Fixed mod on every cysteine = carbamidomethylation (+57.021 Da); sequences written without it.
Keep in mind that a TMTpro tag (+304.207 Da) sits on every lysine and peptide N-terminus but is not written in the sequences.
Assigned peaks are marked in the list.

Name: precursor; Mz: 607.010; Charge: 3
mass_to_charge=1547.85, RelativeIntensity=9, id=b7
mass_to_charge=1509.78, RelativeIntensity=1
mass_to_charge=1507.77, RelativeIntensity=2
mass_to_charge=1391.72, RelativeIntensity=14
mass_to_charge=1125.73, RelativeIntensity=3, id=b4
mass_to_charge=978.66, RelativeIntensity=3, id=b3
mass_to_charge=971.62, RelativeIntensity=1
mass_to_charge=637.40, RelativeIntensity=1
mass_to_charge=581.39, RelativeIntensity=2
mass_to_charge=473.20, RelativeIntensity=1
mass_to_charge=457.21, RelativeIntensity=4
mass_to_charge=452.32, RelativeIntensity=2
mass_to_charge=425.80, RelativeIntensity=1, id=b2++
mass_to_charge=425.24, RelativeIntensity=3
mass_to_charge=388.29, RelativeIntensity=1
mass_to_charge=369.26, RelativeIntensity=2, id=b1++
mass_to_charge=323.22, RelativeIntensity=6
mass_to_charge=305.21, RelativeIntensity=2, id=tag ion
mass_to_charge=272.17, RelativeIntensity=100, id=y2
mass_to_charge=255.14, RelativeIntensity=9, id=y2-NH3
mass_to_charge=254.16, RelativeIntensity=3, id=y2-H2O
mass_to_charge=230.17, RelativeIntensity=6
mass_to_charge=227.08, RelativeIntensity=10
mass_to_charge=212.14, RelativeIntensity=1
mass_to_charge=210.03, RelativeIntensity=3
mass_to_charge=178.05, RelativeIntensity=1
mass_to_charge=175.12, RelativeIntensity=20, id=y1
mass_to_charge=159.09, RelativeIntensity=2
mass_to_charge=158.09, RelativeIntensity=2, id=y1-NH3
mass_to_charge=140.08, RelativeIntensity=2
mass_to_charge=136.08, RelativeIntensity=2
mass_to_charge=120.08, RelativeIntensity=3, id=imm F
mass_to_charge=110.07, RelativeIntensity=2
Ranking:
1. KLQFFCDPR, 99%
Modifications: only the fixed ones
Elemental formula: C71[13C]14H133N17[15N]4O20S
Matched intensity: 69%
From protein: Acylglycerol kinase, mitochondrial (Agk, D3Z9L0)
Location: 471-479

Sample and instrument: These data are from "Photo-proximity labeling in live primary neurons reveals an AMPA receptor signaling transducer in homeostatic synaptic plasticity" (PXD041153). This sample is of Rattus norvegicus origin. Conditions of this sample: material: primary neurons. Proteins were digested with trypsin. Data were collected on Orbitrap Exploris 480. Where isotope peaks gave a fragment's charge, it was converted to its singly charged m/z.